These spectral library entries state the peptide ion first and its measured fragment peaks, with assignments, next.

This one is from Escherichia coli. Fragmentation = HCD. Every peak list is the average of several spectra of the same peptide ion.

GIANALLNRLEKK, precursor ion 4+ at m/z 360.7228
104.054 (13)
106.050 (4)
113.072 (4)
116.072 (4)
120.082 (21)
129.103 (62) y1-H2O
130.087 (30) y1-NH3
136.077 (6)
141.067 (8)
143.119 (62) a2
147.114 (100) y1
157.135 (8)
158.094 (7)
159.093 (8)
169.062 (7)
170.061 (10)
171.114 (15) b2
175.120 (19)
187.109 (7)
187.145 (9)
212.105 (6)
215.141 (14)
219.151 (8)
226.156 (6)
230.152 (5)
242.152 (5) b3
246.183 (28)
247.146 (5)
248.162 (36)
257.126 (6) ANA internal
275.210 (12) y2
294.183 (7)
297.122 (7)
303.180 (5)
325.190 (12)
331.481 (8)
342.200 (7)
343.190 (6)
343.237 (16)
344.185 (7)
352.695 (11)
353.192 (5)
356.195 (4) b4
382.212 (5)
394.247 (10) y6++
410.204 (6) b5-NH3
427.233 (8) b5
431.301 (5)
438.238 (7)
441.783 (7) y7-H2O++
443.532 (7)
450.249 (6)
450.788 (46) y7++
507.331 (9) y8++
533.291 (5)
535.328 (10)
537.307 (4)
542.849 (11) y9++
588.361 (4)
599.871 (5) y10++
626.366 (12)
641.378 (6)
754.462 (16)
772.474 (5)
Estimated confidence: 99%

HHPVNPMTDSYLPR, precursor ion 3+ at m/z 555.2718
102.055 (7)
104.053 (6) Imm-M
110.072 (36) Imm-H
112.087 (4) Imm-R-NH3
115.087 (11)
116.071 (7)
120.081 (20)
129.102 (25)
130.086 (8)
136.076 (21) Imm-Y
141.102 (6)
143.081 (15)
147.113 (15)
153.102 (7)
157.133 (4)
158.092 (5) y1-NH3
159.092 (4)
169.133 (10) PV-CO internal
175.119 (35) y1
183.113 (7)
185.165 (4)
187.144 (15)
189.087 (5) TD-CO internal
197.129 (9) PV internal
199.108 (5)
200.139 (54)
201.106 (10)
201.123 (7)
212.103 (4) NP internal
215.139 (9)
217.082 (6) TD internal
222.129 (22)
226.118 (13)
244.129 (16)
247.131 (9) a2
255.145 (20) y2-NH3
258.099 (31)
260.196 (7)
272.172 (20) y2
275.126 (74) b2
285.133 (20)
288.203 (31)
293.148 (40) b5++
330.148 (4) PMT internal
341.675 (35) b6++
385.256 (13) y3
448.234 (7) HPVN internal
453.228 (8)
471.246 (9) b4
531.257 (6) y9-H2O++
540.267 (5) y9++
548.320 (16) y4
585.289 (100) b5
603.281 (11)
635.351 (52) y5
734.311 (24)
750.375 (41) y6
813.381 (5) b7
833.414 (6) y7-H2O
851.426 (85) y7
964.459 (6) y8-H2O
982.463 (10) y8
1061.509 (7) y9-H2O
1079.517 (5) y9
Estimated confidence: 99%